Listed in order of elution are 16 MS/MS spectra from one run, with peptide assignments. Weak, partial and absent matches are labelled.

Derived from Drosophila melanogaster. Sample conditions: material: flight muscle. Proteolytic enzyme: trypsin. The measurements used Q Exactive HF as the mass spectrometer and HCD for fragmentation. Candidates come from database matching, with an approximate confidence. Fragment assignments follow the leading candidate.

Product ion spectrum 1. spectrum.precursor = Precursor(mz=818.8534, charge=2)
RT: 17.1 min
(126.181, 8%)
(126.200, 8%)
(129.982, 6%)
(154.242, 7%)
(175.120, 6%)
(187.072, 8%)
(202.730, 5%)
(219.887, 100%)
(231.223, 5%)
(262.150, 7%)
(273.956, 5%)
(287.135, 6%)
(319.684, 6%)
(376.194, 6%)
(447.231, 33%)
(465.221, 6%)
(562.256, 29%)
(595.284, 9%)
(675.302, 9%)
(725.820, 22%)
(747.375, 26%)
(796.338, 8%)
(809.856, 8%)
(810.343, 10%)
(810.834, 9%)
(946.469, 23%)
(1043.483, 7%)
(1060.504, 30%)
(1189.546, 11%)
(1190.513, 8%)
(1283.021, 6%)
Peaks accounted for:
m/z 175.12: y1+ +R
m/z 262.15: y2+ +S
m/z 376.19: y3+ +N
m/z 447.23: y4+ +A
m/z 562.26: y5+ +D
m/z 747.38: y6+ +K(cam)
m/z 946.47: y8+ +QA
m/z 1060.50: y9+ +N
m/z 1189.55: y10+ +E
m/z 595.28: y10++
m/z 675.30: y11++ +C(cam)
m/z 725.82: y12++ +T
m/z 187.07: b2+ +AD
m/z 465.22: y8-NH3++
m/z 1043.48: y9-NH3+
m/z 809.86: precursor-H2O++
m/z 810.34: precursor-NH3++
Candidate: ADTC(cam)ENQAK(cam)DANSR (75%)

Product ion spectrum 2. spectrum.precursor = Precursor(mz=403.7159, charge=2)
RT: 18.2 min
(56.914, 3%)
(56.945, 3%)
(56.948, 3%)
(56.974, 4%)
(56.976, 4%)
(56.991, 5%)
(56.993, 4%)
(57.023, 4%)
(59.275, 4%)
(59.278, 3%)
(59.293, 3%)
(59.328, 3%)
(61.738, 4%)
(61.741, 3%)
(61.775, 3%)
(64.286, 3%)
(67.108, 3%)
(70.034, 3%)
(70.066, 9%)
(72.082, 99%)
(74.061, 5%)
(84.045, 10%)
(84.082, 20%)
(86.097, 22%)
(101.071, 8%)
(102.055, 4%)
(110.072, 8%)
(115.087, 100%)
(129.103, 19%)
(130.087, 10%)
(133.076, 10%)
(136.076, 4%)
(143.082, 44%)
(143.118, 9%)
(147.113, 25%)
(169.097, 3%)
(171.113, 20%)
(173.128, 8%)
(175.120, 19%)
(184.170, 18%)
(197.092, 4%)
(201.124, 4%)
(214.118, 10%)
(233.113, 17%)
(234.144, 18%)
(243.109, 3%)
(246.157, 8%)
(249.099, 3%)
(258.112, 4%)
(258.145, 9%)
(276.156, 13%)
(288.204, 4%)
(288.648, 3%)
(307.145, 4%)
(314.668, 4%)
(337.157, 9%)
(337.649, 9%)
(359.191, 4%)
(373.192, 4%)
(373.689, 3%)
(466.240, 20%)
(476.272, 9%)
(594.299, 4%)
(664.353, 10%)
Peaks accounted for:
m/z 147.11: y1+ +K
m/z 276.16: y2+ +E
m/z 476.27: y4+ +SL
m/z 664.35: y6+ +ST
m/z 143.08: b2+ +AA
m/z 129.10: y1-H2O+
m/z 130.09: y1-NH3+
m/z 258.15: y2-H2O+
m/z 359.19: y7-H2O++
m/z 115.09: a2+
m/z 74.06: immonium T
m/z 84.05: immonium E-H2O
m/z 84.08: immonium K-NH3
m/z 86.10: immonium L/I
m/z 102.06: immonium E
Candidate: AASTSLEK (95%)
Explained intensity: 42%

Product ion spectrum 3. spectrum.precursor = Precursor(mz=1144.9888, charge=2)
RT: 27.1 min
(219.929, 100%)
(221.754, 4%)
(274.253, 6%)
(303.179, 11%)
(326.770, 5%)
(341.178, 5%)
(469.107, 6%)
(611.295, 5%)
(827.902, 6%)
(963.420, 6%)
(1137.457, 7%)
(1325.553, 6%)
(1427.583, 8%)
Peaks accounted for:
m/z 303.18: y2+ +QR
m/z 963.42: y10+
m/z 1137.46: y12+ +SS
m/z 1325.55: y14+ +ST
Candidate: NAGSSSTGGAATSTSSGGGDTASDQR picked at isotope +2 (55%)

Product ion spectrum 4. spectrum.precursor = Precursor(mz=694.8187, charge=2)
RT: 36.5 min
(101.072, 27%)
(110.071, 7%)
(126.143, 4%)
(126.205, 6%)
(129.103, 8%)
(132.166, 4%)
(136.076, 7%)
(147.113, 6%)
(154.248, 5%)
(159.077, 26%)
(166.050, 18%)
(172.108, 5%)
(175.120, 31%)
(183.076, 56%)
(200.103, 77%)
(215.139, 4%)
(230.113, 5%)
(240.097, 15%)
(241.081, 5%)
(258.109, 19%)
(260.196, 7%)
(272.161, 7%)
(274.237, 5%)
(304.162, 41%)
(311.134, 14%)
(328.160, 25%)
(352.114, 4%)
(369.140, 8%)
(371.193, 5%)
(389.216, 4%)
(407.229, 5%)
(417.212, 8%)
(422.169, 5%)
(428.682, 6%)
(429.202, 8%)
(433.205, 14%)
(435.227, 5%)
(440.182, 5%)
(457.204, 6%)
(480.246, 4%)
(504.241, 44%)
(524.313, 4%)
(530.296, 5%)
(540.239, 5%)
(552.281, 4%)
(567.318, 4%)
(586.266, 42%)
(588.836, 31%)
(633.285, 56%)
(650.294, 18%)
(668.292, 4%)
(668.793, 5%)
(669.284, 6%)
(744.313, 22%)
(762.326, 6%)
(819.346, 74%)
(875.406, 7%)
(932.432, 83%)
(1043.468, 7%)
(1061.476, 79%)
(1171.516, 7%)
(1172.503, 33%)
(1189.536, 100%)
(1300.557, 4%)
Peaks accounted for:
m/z 175.12: y1+ +R
m/z 304.16: y2+ +E
m/z 433.21: y3+ +E
m/z 504.24: y4+ +A
m/z 633.29: y5+ +E
m/z 819.35: y6+ +E(cam)
m/z 932.43: y7+ +L
m/z 1061.48: y8+ +E
m/z 1189.54: y9+ +Q
m/z 200.10: b2+ +AQ
m/z 328.16: b3+ +Q
m/z 457.20: b4+ +E
m/z 1043.47: y8-H2O+
m/z 1171.52: y9-H2O+
m/z 1172.50: y9-NH3+
m/z 586.27: y9-H2O++
m/z 1300.56: y10-NH3+
m/z 650.29: y10-H2O++
m/z 183.08: b2-NH3+
m/z 311.13: b3-NH3+
m/z 440.18: b4-NH3+
m/z 552.28: b5-H2O+
m/z 172.11: a2+
m/z 230.11: internal QE-CO
m/z 240.10: internal QE-H2O
m/z 258.11: internal QE
m/z 371.19: internal QEL
m/z 429.20: internal ELE(cam)
m/z 101.07: immonium Q
Candidate: AQQELE(cam)EAEER (75%)

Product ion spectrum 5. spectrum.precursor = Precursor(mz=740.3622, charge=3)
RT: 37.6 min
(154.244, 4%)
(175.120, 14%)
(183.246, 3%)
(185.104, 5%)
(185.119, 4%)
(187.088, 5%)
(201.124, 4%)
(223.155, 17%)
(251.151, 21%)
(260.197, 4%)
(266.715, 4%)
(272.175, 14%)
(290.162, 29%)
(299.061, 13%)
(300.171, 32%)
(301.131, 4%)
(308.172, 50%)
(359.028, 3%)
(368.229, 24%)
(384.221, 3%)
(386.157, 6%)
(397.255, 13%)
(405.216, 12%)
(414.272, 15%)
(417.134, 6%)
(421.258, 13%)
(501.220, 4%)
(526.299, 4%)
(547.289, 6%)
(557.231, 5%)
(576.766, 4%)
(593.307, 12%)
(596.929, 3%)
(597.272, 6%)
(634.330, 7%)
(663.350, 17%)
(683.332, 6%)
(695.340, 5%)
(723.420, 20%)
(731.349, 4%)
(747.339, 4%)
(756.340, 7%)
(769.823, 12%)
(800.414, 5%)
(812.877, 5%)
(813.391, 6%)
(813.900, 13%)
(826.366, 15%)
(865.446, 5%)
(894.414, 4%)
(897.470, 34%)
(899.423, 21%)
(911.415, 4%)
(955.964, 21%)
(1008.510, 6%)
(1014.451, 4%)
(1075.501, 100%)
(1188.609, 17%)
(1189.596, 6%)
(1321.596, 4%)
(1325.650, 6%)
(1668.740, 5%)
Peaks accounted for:
m/z 260.20: y2+ +IK
m/z 397.26: y3+ +H
m/z 526.30: y4+ +E
m/z 663.35: y5+ +H
m/z 800.41: y6+ +H
m/z 897.47: y7+ +P
m/z 1188.61: y9+ +YQ
m/z 1325.65: y10+ +H
m/z 813.39: y12++ +YH
m/z 899.42: y14++ +GD
m/z 955.96: y15++ +L
m/z 683.33: y16+++ +H
m/z 308.17: b3+ +GLH
m/z 421.26: b4+ +L
m/z 593.31: b6+ +GD
m/z 597.27: b10++
m/z 1321.60: b11+ +Q
m/z 911.42: b15++
m/z 1008.51: y8-NH3+
m/z 290.16: b3-H2O+
m/z 501.22: internal PHHE
m/z 813.90: y12++ isotope
Candidate: GLHLGDYHHYQPHHEHIK picked at isotope +1 (99%)
Explained intensity: 40%

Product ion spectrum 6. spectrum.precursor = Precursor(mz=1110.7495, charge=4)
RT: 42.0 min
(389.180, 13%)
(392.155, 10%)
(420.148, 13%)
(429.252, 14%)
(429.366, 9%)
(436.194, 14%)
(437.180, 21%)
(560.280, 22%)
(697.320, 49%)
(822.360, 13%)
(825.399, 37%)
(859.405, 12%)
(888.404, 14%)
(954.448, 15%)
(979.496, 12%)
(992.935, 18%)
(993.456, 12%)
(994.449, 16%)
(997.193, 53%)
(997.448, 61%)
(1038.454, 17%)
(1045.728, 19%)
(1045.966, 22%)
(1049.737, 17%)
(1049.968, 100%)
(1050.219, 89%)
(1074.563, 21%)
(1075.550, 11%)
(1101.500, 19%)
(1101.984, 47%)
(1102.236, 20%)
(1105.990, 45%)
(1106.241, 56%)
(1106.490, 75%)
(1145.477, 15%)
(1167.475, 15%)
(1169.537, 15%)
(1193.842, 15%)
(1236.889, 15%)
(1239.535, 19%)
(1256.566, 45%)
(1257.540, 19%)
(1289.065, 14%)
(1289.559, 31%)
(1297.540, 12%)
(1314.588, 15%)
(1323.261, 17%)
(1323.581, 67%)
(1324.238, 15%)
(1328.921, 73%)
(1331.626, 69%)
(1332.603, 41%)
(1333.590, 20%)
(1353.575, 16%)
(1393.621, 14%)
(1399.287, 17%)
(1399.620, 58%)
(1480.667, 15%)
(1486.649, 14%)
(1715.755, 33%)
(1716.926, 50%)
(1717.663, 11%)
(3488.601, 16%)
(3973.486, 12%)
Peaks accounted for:
m/z 560.28: y4+
m/z 825.40: y6+ +QH
m/z 954.45: y7+ +E
m/z 1169.54: y9+ +SQ
m/z 1256.57: y10+ +S
m/z 1393.62: y11+ +H
m/z 697.32: y11++
m/z 1480.67: y12+ +S
m/z 822.36: y13++ +Y
m/z 1239.54: y20++
m/z 1289.07: y21++ +V
m/z 1328.92: y32+++
m/z 1399.29: y34+++ +PN
m/z 1333.59: b22++
m/z 436.19: b4-H2O+
m/z 437.18: b4-NH3+
m/z 1323.58: b11-NH3+
m/z 1715.76: b14-H2O+
m/z 1105.99: precursor-NH3++++
m/z 389.18: internal PYQ
m/z 1106.24: precursor-NH3++++ isotope
m/z 1106.49: precursor-NH3++++ 2nd isotope
m/z 1289.56: y21++ isotope
m/z 1399.62: y34+++ isotope
Candidate: QNPNPYQQQNQQHQQVQQFSSQEYSHSSQEQHQEQR picked at isotope +2 (80%)

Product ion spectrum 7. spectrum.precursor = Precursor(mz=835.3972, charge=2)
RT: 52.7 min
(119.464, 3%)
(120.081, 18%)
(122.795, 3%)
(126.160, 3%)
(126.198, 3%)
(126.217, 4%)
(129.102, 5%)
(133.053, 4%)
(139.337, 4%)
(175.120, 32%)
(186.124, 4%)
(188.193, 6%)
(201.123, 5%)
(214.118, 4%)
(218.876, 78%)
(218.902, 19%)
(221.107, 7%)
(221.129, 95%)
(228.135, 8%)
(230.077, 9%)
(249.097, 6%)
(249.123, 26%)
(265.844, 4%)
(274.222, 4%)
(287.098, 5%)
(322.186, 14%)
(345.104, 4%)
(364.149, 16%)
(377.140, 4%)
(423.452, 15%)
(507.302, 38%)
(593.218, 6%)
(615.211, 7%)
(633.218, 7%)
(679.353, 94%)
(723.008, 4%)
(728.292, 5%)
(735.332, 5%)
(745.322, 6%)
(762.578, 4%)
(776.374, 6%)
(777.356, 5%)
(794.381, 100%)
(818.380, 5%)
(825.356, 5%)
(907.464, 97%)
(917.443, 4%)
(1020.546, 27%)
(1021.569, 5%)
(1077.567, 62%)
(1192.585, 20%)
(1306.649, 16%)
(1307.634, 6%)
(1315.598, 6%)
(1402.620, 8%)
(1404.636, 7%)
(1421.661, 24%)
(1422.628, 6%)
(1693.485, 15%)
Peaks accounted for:
m/z 175.12: y1+ +R
m/z 322.19: y2+ +F
m/z 507.30: y3+ +K(cam)
m/z 679.35: y5+ +GD
m/z 794.38: y6+ +D
m/z 907.46: y7+ +I
m/z 1020.55: y8+ +L
m/z 1077.57: y9+ +G
m/z 1192.59: y10+ +D
m/z 1306.65: y11+ +N
m/z 1421.66: y12+ +D
m/z 249.12: b2+ +TF
m/z 364.15: b3+ +D
m/z 593.22: b5+ +ND
m/z 776.37: y6-H2O+
m/z 777.36: y6-NH3+
m/z 1404.64: y12-NH3+
m/z 633.22: b6-NH3+
m/z 745.32: b7-H2O+
m/z 221.13: a2+
m/z 230.08: internal DN
m/z 287.10: internal NDG
m/z 345.10: internal DND
m/z 120.08: immonium F
Candidate: TFDNDGLIDGDK(cam)FR (75%)

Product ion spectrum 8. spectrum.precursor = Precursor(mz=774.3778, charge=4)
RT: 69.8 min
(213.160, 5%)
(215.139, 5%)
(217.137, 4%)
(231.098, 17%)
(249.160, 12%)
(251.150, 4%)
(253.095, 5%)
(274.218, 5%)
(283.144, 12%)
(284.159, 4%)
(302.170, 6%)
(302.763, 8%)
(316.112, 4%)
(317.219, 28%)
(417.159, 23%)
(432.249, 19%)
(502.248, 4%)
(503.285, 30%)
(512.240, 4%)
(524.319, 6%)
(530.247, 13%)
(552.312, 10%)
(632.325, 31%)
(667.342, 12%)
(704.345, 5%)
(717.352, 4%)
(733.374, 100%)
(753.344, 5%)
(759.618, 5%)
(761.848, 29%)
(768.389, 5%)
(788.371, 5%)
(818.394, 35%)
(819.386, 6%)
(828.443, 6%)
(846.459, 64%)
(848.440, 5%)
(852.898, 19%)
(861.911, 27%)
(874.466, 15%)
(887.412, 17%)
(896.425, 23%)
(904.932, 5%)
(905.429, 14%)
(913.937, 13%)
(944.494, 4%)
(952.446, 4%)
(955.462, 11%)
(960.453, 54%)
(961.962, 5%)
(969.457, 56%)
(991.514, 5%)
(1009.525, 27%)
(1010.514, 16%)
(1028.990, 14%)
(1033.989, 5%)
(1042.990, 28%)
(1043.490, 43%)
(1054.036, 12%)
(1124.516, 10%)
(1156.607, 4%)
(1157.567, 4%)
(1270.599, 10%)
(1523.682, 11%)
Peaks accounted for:
m/z 317.22: y3+ +IGK
m/z 432.25: y4+ +D
m/z 503.29: y5+ +A
m/z 632.33: y6+ +E
m/z 733.37: y7+ +T
m/z 846.46: y8+ +L
m/z 1009.53: y9+ +Y
m/z 302.17: b3+ +SIT
m/z 552.31: b5+ +LH
m/z 667.34: b6+ +D
m/z 768.39: b7+ +T
m/z 1270.60: b12+
m/z 704.35: b13++ +H
m/z 761.85: b14++ +D
m/z 818.39: b15++ +L
m/z 861.91: b16++ +S
m/z 905.43: b17++ +S
m/z 969.46: b18++ +Q
m/z 1042.99: b19++ +F
m/z 1124.52: b20++ +Y
m/z 828.44: y8-H2O+
m/z 991.51: y9-H2O+
m/z 284.16: b3-H2O+
m/z 852.90: b16-H2O++
m/z 896.43: b17-H2O++
m/z 960.45: b18-H2O++
m/z 1033.99: b19-H2O++
m/z 524.32: a5+
m/z 215.14: internal IT
m/z 231.10: internal TE
m/z 251.15: internal LH
m/z 253.10: internal HD
m/z 316.11: internal EAD
m/z 1043.49: b19++ isotope
Candidate: SITLHDTATC(cam)GLHDLSSQFYLTEADIGK picked at isotope +1 (99%)
Explained intensity: 75%

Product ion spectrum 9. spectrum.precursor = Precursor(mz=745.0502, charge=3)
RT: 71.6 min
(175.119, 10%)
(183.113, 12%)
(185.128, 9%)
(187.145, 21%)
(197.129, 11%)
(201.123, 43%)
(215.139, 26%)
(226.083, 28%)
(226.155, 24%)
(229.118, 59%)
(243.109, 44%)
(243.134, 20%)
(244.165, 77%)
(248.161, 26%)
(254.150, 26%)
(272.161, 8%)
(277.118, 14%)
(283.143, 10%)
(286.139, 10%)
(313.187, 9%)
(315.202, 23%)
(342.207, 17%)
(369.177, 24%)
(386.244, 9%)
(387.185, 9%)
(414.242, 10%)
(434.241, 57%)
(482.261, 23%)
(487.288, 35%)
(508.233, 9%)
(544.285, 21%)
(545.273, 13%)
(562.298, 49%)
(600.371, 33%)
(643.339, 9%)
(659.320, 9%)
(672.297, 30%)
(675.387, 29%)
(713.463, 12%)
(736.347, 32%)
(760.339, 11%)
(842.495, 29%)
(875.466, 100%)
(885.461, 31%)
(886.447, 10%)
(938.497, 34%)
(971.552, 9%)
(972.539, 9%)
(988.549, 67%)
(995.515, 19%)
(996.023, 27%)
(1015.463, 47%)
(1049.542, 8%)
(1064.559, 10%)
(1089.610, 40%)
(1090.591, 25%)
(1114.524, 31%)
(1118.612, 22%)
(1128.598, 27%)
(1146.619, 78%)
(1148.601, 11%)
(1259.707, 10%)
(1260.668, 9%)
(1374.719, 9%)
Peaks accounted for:
m/z 244.17: y2+ +PK
m/z 315.20: y3+ +A
m/z 386.24: y4+ +A
m/z 487.29: y5+ +T
m/z 600.37: y6+ +I
m/z 713.46: y7+ +L
m/z 842.50: y8+ +E
m/z 971.55: y9+ +E
m/z 1118.61: y10+ +F
m/z 938.50: y16++
m/z 995.52: y17++ +N
m/z 243.11: b2+ +NQ
m/z 1015.46: b8+
m/z 508.23: b8++
m/z 1114.52: b9+ +V
m/z 760.34: b12++ +FEE
m/z 226.16: y2-H2O+
m/z 226.08: b2-NH3+
m/z 996.02: y17++ isotope
Candidate: NQNPFREEVFEELITAAPK picked at isotope +1 (99%)
Explained intensity: 32%

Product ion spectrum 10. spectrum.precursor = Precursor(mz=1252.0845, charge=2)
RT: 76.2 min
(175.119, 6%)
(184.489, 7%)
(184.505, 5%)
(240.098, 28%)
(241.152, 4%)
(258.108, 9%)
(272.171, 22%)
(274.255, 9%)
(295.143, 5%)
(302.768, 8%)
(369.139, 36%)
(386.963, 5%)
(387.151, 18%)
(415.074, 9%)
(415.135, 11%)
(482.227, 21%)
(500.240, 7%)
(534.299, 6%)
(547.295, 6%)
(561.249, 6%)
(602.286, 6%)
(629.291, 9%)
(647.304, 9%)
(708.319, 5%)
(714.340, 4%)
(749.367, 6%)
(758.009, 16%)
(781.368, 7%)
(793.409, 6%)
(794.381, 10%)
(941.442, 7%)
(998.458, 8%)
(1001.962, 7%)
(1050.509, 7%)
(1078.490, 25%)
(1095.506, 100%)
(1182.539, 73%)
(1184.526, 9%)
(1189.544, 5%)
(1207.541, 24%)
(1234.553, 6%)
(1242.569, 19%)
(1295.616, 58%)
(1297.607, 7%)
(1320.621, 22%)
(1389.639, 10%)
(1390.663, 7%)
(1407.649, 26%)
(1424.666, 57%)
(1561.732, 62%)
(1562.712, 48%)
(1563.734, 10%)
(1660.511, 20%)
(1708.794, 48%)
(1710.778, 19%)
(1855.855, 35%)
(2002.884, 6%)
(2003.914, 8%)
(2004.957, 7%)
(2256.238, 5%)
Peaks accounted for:
m/z 175.12: y1+ +R
m/z 272.17: y2+ +P
m/z 547.30: y4+ +FQ
m/z 998.46: y8+
m/z 1095.51: y9+ +P
m/z 1182.54: y10+ +S
m/z 1295.62: y11+ +L
m/z 1424.67: y12+ +E
m/z 1708.79: y14+ +FH
m/z 1855.86: y15+ +F
m/z 1001.96: y16++ +F
m/z 258.11: b2+ +EQ
m/z 387.15: b3+ +E
m/z 500.24: b4+ +L
m/z 647.30: b5+ +F
m/z 794.38: b6+ +F
m/z 941.44: b7+ +F
m/z 1078.49: b8+ +H
m/z 1207.54: b9+ +E
m/z 1320.62: b10+ +L
m/z 1407.65: b11+ +S
m/z 1561.73: b13+ +PG
m/z 781.37: b13++
m/z 240.10: b2-H2O+
m/z 369.14: b3-H2O+
m/z 482.23: b4-H2O+
m/z 629.29: b5-H2O+
m/z 1189.54: b9-H2O+
m/z 1389.64: b11-H2O+
m/z 1050.51: a8+
m/z 1242.57: precursor-H2O++
m/z 295.14: internal FF
m/z 561.25: internal FFHE
Candidate: EQELFFFHELSPGSC(cam)FFQPR picked at isotope +1 (99%)
Explained intensity: 75%

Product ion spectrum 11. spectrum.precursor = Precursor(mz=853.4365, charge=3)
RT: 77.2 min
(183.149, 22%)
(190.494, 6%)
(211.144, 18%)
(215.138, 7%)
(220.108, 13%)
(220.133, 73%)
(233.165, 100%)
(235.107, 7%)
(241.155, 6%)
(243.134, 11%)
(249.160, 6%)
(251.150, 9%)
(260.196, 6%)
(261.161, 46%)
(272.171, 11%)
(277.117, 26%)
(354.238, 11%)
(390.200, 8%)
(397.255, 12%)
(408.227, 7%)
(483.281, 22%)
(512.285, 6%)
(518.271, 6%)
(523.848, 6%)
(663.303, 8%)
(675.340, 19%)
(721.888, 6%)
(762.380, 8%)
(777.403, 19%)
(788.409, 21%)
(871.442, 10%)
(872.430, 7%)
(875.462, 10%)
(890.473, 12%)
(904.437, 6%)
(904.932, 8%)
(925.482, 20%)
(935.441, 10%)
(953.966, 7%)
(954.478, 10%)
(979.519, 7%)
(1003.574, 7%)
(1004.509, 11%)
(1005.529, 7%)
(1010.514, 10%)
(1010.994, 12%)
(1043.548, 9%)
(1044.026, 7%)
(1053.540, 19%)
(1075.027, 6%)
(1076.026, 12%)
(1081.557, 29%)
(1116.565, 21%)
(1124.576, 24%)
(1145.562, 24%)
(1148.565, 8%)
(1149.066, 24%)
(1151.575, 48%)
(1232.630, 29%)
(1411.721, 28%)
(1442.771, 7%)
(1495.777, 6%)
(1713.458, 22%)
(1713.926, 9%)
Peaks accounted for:
m/z 260.20: y2+ +IK
m/z 397.26: y3+ +H
m/z 512.29: y4+ +D
m/z 788.41: y6+ +FE
m/z 935.44: y7+ +M(ox)
m/z 1145.56: y9+ +PL
m/z 904.44: y14++
m/z 953.97: y15++ +V
m/z 1010.51: y16++ +I
m/z 1075.03: y17++ +E
m/z 1148.57: y18++ +F
m/z 261.16: b2+ +FL
m/z 408.23: b3+ +F
m/z 1411.72: b11+
m/z 1149.07: b18++
m/z 1116.57: y18-CH4SO++
m/z 233.17: a2+
m/z 390.20: internal LFE
m/z 904.93: y14++ isotope
Candidate: FLFEIVYRVEDPLM(ox)FEDHIK picked at isotope +2 (99%)
Explained intensity: 35%

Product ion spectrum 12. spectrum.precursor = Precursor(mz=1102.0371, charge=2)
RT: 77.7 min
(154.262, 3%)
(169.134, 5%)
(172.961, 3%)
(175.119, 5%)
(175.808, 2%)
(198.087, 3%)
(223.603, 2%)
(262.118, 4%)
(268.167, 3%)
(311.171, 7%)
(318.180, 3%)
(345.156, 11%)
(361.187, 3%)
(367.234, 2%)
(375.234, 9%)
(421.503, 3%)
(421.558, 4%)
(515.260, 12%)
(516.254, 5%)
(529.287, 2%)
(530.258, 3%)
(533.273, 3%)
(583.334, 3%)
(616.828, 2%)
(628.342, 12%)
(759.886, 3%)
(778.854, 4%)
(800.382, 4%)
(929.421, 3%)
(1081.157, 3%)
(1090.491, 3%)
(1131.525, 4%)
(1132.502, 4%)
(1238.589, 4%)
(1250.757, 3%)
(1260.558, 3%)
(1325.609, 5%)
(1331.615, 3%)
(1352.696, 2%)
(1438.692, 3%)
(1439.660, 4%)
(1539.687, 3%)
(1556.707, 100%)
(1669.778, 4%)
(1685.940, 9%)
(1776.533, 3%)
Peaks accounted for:
m/z 175.12: y1+ +R
m/z 375.23: y3+ +SL
m/z 800.38: y6+ +FYD
m/z 929.42: y7+ +E
m/z 1131.53: y9+ +MA
m/z 1260.56: y10+ +E
m/z 1331.62: y11+ +A
m/z 1556.71: y13+ +PQ
m/z 778.85: y13++
m/z 1669.78: y14+ +I
m/z 318.18: b3+ +AVF
m/z 533.27: b5+ +NT
m/z 1539.69: y13-NH3+
m/z 515.26: b5-H2O+
m/z 516.25: b5-NH3+
m/z 628.34: b6-H2O+
m/z 262.12: internal FN
m/z 361.19: internal VFN
Candidate: AVFNTIPQAEMAEFYDSLR picked at isotope +1 (99%)
Explained intensity: 64%

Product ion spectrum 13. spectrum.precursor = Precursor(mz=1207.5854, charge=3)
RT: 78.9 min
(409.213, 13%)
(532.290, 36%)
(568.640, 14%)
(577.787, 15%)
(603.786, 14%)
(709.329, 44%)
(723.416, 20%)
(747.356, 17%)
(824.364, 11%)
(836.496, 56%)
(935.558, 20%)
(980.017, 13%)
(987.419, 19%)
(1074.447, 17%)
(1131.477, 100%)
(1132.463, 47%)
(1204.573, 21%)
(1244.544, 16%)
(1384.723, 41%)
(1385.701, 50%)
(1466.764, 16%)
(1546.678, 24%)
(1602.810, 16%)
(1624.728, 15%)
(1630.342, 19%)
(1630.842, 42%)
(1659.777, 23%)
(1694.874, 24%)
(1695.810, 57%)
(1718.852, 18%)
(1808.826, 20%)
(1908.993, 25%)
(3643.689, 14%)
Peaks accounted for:
m/z 709.33: y6+
m/z 824.36: y7+ +D
m/z 987.42: y8+ +Y
m/z 1074.45: y9+ +S
m/z 1131.48: y10+ +G
m/z 1244.54: y11+ +L
m/z 1546.68: y14+ +NST
m/z 1659.78: y15+ +L
m/z 723.42: b7+
m/z 836.50: b8+ +I
m/z 935.56: b9+ +V
m/z 1718.85: b16+
Candidate: LRPDAVAIVDGFDFSDLQLNSTLGSYDGNAYER picked at isotope +2 (90%)
Explained intensity: 41%

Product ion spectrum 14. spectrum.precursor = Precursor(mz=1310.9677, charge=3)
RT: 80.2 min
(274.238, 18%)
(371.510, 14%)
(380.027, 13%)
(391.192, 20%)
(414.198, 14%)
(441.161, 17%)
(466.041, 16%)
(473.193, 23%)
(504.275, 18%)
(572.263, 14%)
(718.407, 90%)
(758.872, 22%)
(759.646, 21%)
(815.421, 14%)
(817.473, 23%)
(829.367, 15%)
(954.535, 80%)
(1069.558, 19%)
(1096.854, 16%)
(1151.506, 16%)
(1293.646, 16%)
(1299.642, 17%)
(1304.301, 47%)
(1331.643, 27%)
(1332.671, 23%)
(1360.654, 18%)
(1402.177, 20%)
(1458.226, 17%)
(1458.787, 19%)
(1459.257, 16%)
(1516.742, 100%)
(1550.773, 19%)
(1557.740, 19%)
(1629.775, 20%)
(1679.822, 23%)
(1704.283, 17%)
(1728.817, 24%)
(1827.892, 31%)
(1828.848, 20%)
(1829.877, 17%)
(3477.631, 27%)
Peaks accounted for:
m/z 391.19: y3+ +SER
m/z 504.28: y4+ +L
m/z 718.41: y6+ +TL
m/z 817.47: y7+ +V
m/z 954.54: y8+ +H
m/z 1069.56: y9+ +D
m/z 1331.64: y11+ +DF
m/z 1516.74: y13+ +GQ
m/z 758.87: y13++
m/z 815.42: y14++ +L
m/z 1293.65: y23++
m/z 1458.23: y26++ +ITD
m/z 1679.82: y29++ +EQW
m/z 572.26: b5+
m/z 829.37: b7+ +EQ
m/z 1728.82: b14+
m/z 1827.89: b15+ +V
m/z 441.16: b4-H2O+
m/z 414.20: internal LGQD
Candidate: EVDDLEQWITDREVVAGSQ(deam)ELGQDFDHVTLLSER picked at isotope +1 (80%); or EVDDLEQWITDREVVAGSQELGQDFDHVTLLSER picked at isotope +2 (10%)

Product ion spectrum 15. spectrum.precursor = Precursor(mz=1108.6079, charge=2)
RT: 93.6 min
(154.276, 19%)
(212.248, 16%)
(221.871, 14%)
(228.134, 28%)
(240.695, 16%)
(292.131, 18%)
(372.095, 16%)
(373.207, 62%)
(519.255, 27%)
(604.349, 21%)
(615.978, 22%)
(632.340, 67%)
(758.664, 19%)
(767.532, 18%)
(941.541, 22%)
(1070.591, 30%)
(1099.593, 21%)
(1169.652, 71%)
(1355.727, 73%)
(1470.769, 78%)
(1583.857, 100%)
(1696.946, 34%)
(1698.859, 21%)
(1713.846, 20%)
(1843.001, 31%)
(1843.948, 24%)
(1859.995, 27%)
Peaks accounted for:
m/z 373.21: y3+ +PEK
m/z 941.54: y8+
m/z 1070.59: y9+ +E
m/z 1169.65: y10+ +V
m/z 1470.77: y13+ +DSV
m/z 1583.86: y14+ +I
m/z 1696.95: y15+ +I
m/z 1860.00: y16+ +Y
m/z 228.13: b3+ +AGV
m/z 519.26: b5+ +QY
m/z 632.34: b6+ +I
m/z 1843.00: b17+
m/z 604.35: a6+
m/z 1099.59: precursor-NH3++
m/z 292.13: internal QY
Candidate: AGVQYIIDSVVEALLRDPEK picked at isotope +1 (99%)
Explained intensity: 70%

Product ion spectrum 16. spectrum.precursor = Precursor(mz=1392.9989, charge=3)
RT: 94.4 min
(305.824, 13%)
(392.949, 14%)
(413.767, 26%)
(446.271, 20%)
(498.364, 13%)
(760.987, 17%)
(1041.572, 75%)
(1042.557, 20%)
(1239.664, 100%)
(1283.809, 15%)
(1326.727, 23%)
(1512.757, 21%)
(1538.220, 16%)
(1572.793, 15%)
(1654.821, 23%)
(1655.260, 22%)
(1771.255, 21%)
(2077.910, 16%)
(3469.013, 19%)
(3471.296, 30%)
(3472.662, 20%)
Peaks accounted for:
m/z 446.27: y4+
m/z 1041.57: y9+
m/z 1239.66: y11+ +PT
m/z 1326.73: y12+ +S
m/z 3472.66: b29+
Candidate: NLIDEDC(cam)NNQWPDILQFLFQC(cam)ANSPTPQLQESALR picked at isotope +2 (45%); or NLIDEDC(cam)NNQWPDILQFLFQC(cam)AN(deam)SPTPQLQESALR picked at isotope +1 (5%)